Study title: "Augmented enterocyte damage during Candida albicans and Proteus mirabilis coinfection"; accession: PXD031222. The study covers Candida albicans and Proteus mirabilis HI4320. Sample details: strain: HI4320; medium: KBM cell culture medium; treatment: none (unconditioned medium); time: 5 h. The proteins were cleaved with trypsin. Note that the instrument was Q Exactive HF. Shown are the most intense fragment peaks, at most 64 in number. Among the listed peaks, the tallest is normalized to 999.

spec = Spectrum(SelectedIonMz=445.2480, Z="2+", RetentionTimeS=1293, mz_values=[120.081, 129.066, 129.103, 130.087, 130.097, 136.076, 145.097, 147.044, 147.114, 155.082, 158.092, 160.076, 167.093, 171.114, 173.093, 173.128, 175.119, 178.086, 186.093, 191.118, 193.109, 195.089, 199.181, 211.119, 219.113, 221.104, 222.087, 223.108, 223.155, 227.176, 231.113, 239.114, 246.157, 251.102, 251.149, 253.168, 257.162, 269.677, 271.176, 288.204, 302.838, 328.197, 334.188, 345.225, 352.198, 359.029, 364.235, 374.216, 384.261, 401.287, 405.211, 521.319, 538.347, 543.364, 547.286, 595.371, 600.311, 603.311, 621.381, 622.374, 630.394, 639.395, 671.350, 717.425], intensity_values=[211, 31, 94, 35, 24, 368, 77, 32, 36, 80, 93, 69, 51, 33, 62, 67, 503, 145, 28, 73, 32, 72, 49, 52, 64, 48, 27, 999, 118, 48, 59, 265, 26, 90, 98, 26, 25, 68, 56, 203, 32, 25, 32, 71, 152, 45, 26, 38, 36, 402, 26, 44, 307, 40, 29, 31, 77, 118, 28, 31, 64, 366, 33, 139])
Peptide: SYTHIIR (99%)
Formula: C40H64N12O11 | Share of listed intensity explained: 67% | Observed mass: 888.481 Da | Order not shown by the fragments: S1-Y2
Marked peaks:
a2: 223.108
y1: 175.119
y3: 401.287
imm Y: 136.076
y5: 639.395
y4: 538.347
internal TH: 239.114
y2: 288.204
internal THI: 352.198
internal HI-CO: 223.155
internal HI: 251.149
y1-NH3: 158.092
b2: 251.102
y4^2: 269.677
y2-NH3: 271.176
internal TH-CO: 211.119
internal II-CO: 199.181
internal II: 227.176
internal TH-H2O: 221.104
y4-NH3: 521.319
y3-NH3: 384.261
internal THI-H2O: 334.188
y5-NH3: 622.374
y5-H2O: 621.381
internal HII: 364.235